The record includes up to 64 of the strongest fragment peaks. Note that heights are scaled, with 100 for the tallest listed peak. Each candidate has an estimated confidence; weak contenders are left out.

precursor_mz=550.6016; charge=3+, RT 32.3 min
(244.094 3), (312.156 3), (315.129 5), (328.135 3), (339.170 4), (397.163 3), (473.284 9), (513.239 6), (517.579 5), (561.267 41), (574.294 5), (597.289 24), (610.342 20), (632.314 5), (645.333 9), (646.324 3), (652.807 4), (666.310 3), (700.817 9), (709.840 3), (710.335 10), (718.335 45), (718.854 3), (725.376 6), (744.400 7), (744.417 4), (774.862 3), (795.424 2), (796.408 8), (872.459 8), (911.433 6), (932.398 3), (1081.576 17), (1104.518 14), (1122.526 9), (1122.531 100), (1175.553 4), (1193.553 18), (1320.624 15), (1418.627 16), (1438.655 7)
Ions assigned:
473.284	y4
610.342	y5 +H
725.376	y6 +N[Deamidated]
796.408	y7 +A
911.433	y8 +D
513.239	y9(2+) +N
1122.526	y10 +P
1193.553	y11 +A
597.289	y11(2+)
718.335	y14(2+) +NGA
1104.518	y10-18
1175.553	y11-18
652.807	y13-17(2+)
1418.627	y14-17
312.156	b3-17
Candidates: {"TINGAAPNDAN[Deamidated]HGQLR": "90%"}
Elemental formula: C67H108N24O25; Monoisotopic mass: 1648.7917 Da; Share of listed intensity explained: 41%; Bond coverage: 9 of 15; Protein: Endolysin (A0AB39AID4); Measured neutral mass: 1648.783 Da; Order not fixed by the main ion series: T1-I2, N3-A5, G13-R16

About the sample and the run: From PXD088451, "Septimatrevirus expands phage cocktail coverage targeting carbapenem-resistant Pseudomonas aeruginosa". The protein sample was treated with trypsin for digestion. The measurements were made on timsTOF HT.